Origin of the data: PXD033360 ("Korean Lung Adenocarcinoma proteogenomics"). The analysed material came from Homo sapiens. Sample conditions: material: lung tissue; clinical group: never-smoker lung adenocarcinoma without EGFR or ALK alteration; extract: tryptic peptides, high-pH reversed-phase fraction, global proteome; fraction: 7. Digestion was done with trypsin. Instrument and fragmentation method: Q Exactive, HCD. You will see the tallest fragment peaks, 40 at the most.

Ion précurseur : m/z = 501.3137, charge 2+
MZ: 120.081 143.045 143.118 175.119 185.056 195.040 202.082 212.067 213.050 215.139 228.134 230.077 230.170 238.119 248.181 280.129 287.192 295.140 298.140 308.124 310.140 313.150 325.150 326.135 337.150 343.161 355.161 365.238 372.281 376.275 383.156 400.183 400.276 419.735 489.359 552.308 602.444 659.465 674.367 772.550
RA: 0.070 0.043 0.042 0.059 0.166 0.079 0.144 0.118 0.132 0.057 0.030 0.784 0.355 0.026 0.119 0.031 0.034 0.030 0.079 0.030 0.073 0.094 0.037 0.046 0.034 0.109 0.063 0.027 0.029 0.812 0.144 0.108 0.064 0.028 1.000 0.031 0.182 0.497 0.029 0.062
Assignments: 376.28: y_1 | 489.36: y_2 | 602.44: y_3 | 659.47: y_4 | 772.55: y_5 | 230.08: b_2 | 343.16: b_3 | 400.18: b_4 | 212.07: b_2-H2O | 213.05: b_2-NH3 | 325.15: b_3-H2O | 326.14: b_3-NH3 | 383.16: b_4-NH3 | 202.08: a_2 | 228.13: internal NL | 230.17: tag ion
Candidate peptides:
1. DNLGIIK(tmt) (0.99)
Chemical formula: C42[13C]4H81N10[15N]O13
Mass error: +0.9 ppm
Matched intensity: 77%
Cleavages seen: 5 of 6
Precursor neutral mass: 1000.613 Da
Order taken from the database: D1-N2